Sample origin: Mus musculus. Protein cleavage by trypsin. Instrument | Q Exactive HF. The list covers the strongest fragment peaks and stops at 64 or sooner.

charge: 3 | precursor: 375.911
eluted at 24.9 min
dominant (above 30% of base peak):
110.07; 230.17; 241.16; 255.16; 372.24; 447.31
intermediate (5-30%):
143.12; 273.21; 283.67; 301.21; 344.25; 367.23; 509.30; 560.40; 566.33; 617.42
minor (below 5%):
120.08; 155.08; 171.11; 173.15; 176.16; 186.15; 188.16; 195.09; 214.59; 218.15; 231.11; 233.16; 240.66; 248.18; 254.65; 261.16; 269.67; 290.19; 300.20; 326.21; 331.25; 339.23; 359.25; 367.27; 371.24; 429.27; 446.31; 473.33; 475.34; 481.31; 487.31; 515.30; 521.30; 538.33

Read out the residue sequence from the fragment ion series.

The precursor sits at m/z 375.911 with charge 3+, so the neutral mass is 1124.711 Da.

y series, read from the C-terminus, beginning at water plus a proton (19.018):
y2 447.31: +428.29 = tentatively A + K(+229.16), order unknown
y3 560.40: +113.09 = L/I
y4 617.42: +57.02 = G
From the end of the y ladder to the whole peptide (MH+): 508.30 = a stretch of undetermined residues

From a start of one proton (1.007), the b ions read from the N-terminal end:
b1 301.21: +300.20 = A with the terminal +229.16
b2 372.24: +71.03 = A
b3 509.30: +137.06 = H
b4 566.33: +57.03 = G
Difference between MH+ less water and the last b ion: 541.38 = a stretch of undetermined residues

Reading, N- to C-terminus: [+229.1629]-AAHGL[gap 428.29] (unresolved stretches are given as masses). Any L could be I.

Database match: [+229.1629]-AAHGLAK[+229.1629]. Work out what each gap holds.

The gap of 428.29 is AK[+229.1629], calculated 428.295.
Total: 1124.707 Da calculated, 1124.711 Da from the precursor.

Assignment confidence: 99%
Peak assignments: 110.07: H immonium, 372.24: b2, 255.16: b3^2, 447.31: y2, 230.17: tag ion, 301.21: b1, 344.25: a2, 283.67: b4^2, 617.42: y4, 143.12: internal GL-CO, 566.33: b4, 273.21: a1, 560.40: y3, 509.30: b3, 481.31: a3, 359.25: y1-NH3, 195.09: internal HG, 171.11: internal GL, 538.33: a4